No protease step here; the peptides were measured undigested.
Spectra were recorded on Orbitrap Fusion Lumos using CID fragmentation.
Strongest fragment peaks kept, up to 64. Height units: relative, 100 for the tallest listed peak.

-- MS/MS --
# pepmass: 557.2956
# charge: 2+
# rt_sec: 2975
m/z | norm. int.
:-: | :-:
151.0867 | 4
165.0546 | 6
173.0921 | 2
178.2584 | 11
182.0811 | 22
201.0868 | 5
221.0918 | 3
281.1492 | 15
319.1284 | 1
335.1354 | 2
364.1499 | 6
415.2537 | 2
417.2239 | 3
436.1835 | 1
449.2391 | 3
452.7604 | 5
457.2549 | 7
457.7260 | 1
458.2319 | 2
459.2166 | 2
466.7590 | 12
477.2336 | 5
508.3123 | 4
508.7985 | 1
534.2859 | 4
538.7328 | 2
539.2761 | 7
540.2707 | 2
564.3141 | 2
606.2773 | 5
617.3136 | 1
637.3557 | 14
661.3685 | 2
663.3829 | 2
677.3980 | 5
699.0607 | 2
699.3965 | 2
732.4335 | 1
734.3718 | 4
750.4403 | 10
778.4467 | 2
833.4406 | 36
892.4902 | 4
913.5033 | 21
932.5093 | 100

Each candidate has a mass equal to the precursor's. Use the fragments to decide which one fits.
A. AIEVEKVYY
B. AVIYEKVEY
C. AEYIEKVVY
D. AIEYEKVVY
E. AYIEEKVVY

C, namely AEYIEKVVY. Matched b and y ion counts: 3 for A, 3 for B, 16 for C, 11 for D and 11 for E.

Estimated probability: 99%
Fragment assignments:
182.0811,y1
281.1492,y2
508.3123,y4
637.3557,y5
750.4403,y6
913.5033,y7
457.2549,y7(2+)
201.0868,b2
364.1499,b3
477.2336,b4
606.2773,b5
734.3718,b6
833.4406,b7
417.2239,b7(2+)
932.5093,b8
466.7590,b8(2+)
732.4335,y6-H2O
173.0921,a2
449.2391,a4